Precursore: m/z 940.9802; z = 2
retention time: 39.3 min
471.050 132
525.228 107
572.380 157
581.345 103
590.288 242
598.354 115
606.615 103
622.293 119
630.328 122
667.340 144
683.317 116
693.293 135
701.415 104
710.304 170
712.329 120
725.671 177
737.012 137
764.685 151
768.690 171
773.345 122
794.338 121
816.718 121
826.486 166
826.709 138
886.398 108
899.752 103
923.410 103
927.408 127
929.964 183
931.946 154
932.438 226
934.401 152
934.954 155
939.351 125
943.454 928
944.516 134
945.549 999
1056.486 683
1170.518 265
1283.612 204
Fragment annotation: 1056.486 (y10), 1170.518 (y11 +N), 1283.612 (y12 +L), 598.354 (b6), 683.317 (y13-NH3++)
Top candidate: VGQTLVLNPGPDVEEGEK
Conf.: low
Lower-ranked matches: none in contention
Measured neutral mass: 1879.946 Da

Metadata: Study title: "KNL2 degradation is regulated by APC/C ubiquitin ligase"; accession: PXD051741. Species of origin: Arabidopsis thaliana. Digested with trypsin. Instrument of acquisition: maXis.